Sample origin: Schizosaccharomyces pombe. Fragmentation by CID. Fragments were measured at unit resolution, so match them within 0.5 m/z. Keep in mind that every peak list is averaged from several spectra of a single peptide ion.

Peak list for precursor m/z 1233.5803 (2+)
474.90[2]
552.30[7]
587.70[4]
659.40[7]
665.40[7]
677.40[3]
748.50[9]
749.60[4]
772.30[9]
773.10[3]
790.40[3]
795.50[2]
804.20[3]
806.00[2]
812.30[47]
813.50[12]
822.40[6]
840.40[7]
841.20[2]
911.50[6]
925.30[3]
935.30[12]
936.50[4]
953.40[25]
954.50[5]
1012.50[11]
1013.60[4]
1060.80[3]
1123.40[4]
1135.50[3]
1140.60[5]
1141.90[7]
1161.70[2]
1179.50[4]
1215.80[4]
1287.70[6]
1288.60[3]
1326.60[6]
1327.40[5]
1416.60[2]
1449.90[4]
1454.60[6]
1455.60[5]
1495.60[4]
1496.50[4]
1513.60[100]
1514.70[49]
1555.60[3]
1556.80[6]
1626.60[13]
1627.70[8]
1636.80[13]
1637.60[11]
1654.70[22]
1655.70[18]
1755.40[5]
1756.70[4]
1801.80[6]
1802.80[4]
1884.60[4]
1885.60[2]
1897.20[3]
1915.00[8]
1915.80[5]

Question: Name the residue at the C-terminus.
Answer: That is arginine (R).

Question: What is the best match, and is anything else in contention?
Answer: AIYSFEELPEFQTVFLDDM(ox)R
How sure: 99%

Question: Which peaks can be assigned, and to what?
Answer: 1513.60: y12, 1514.70: y12 iso1, 812.30: y6, 953.40: b8, 1654.70: b14, 1655.70: b14 iso1, 1626.60: y13, 1636.80: b14-H2O, 935.30: b8-H2O, 1012.50: y8, 748.50: y12-H2O(2+), 1915.00: b16, 1627.70: y13 iso1, 840.40: b7, 552.30: y4, 665.40: y5, 1287.70: y10, 1801.80: b15, 1326.60: b11, 911.50: y7, 822.40: b7-H2O, 1454.60: b12, 1140.60: y9, 954.50: b8 iso1, 1915.80: b16 iso1, 1327.40: b11 iso1, 1455.60: b12 iso1, 1179.50: b10, 1123.40: y9-NH3, 1495.60: y12-H2O, 1013.60: y8 iso1, 1802.80: b15 iso1, 1496.50: y12-H2O iso1, 1288.60: y10 iso1, 1555.60: b13, 925.30: a8, 1416.60: y11, 1161.70: b10-H2O

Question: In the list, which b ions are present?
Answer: b7, b8, b10, b11, b12, b13, b14, b15 and b16.

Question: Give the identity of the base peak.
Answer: That's y12 at m/z 1513.60, in other words the last 12 residues (PEFQTVFLDDMR), charge 1+.